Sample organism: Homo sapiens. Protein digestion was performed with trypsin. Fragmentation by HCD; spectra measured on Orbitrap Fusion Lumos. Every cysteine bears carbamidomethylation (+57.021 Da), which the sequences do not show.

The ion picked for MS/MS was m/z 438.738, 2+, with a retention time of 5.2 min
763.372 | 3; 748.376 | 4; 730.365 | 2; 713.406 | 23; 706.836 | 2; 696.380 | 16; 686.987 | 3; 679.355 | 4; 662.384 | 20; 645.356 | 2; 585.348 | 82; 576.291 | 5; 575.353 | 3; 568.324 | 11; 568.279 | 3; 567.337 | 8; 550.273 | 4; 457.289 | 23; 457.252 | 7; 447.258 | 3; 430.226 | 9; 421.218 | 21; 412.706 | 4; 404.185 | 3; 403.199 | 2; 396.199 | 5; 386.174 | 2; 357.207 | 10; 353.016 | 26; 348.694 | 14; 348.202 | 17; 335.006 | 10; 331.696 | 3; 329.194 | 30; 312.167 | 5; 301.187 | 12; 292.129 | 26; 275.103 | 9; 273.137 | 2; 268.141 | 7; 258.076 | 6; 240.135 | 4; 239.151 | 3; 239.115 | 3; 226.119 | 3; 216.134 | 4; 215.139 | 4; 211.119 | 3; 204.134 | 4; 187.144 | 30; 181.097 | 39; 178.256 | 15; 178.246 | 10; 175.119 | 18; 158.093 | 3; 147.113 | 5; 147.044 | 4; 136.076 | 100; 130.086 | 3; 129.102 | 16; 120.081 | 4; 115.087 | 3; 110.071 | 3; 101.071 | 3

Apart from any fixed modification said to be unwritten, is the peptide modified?
None to report.

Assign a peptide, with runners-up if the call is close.
YQQRPGK [99%]

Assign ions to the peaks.
- 136.076: immonium Y
- 585.348: y5
- 292.129: b2
- 713.406: y6
- 457.289: y4
- 129.102: y1-H2O
- 696.380: y6-NH3
- 348.694: y6-NH3^2
- 301.187: y3
- 568.324: y5-NH3
- 357.207: y6^2
- 430.226: precursor-NH3^2
- 275.103: b2-NH3
- 576.291: b4
- 147.113: y1
- 204.134: y2
- 101.071: immonium Q
- 130.086: y1-NH3
- 730.365: b6

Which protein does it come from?
Immunoglobulin lambda variable 9-49 (IGLV9-49, A0A0B4J1Y8), residues 55 to 61.

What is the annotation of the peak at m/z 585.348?
m/z 585.348 is labelled y5, which refers to the last 5 residues (QRPGK), charge 1+.

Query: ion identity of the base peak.
For m/z 136.076, the assignment is immonium Y: the immonium ion of tyrosine.